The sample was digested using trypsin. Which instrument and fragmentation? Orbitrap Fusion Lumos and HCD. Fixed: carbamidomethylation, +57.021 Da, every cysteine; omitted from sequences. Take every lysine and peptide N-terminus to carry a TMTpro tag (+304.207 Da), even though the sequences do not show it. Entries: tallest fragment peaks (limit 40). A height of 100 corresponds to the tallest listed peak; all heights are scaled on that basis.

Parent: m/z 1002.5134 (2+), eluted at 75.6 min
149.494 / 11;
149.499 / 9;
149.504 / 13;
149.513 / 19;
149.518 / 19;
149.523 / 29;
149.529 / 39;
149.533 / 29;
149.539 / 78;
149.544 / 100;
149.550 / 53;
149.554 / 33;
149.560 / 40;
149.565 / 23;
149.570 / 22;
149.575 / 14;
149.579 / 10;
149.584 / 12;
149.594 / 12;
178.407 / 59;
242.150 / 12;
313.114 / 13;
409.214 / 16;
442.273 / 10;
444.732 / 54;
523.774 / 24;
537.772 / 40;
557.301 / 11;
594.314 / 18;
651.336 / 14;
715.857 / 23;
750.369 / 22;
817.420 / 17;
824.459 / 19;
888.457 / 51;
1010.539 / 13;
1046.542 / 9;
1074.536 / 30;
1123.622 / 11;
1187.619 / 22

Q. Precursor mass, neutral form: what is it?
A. Result 2003.012 Da; calc: (m/z − 1.00728) × 2.

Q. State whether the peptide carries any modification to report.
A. The answer is yes: oxidation on M3.

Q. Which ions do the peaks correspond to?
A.
442.273 b1
557.301 b2
594.314 b7++
651.336 b8++
715.857 b9++
750.369 b10-H2O++
817.420 b4
824.459 b5-CH4SO
888.457 b5
1010.539 b6-CH4SO
1046.542 a6
1074.536 b6
1123.622 b7-CH4SO
1187.619 b7

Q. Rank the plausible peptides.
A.
  HDM[Oxidation]LAWINESLQLN	firm

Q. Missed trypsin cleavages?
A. No.

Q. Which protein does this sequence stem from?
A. Microtubule-associated protein RP/EB family member 1 (MAPRE1, Q15691), residues 18 to 31.

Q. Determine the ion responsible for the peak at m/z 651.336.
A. The identity of the m/z 651.336 peak is b8++: the first 8 residues (HDMLAWIN), charge 2+.